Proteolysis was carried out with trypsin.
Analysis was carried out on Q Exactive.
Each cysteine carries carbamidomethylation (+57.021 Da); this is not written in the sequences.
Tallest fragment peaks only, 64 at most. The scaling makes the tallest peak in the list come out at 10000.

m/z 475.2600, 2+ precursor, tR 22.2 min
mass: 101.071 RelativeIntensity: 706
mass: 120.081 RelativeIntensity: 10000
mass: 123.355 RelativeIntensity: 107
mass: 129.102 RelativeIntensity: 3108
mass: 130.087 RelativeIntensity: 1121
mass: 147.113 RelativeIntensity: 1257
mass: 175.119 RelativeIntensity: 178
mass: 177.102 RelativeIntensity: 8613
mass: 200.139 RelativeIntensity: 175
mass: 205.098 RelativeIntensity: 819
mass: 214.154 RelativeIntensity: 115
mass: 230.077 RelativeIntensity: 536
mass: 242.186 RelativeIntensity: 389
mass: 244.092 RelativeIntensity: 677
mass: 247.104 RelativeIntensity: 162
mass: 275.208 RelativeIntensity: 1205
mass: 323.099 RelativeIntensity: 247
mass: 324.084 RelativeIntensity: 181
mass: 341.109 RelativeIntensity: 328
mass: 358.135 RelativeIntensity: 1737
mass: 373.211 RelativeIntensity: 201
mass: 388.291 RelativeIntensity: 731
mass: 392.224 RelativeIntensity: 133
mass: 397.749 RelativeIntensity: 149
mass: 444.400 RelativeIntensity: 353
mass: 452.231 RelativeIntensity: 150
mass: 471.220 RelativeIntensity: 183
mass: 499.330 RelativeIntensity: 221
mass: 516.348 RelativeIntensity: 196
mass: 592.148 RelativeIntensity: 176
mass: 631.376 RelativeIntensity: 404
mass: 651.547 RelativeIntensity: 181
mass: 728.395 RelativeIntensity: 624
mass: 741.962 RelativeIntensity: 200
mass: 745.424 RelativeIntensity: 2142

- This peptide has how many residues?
  It contains 8 residues.

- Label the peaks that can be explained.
  147.113  y1 +K
275.208  y2 +K
388.291  y3 +L
516.348  y4 +Q
631.376  y5 +D
745.424  y6 +N
373.211  y6²⁺
205.098  b2 +GF
129.102  y1-H2O
130.087  y1-NH3
499.330  y4-NH3
728.395  y6-NH3
177.102  a2
230.077  internal ND
242.186  internal LK
244.092  internal DQ
358.135  internal NDQ
471.220  internal NDQL
101.071  Q immonium
120.081  F immonium

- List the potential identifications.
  {"GFNDQLKK": "very high"}

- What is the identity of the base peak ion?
  Peak m/z 120.081 -> F immonium: the immonium ion of phenylalanine.

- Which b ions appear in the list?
  b2.

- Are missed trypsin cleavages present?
  Cleavage was missed after K7, for a total of 1.

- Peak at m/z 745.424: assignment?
  It is y6 at m/z 745.424: the last 6 residues (NDQLKK), charge 1+.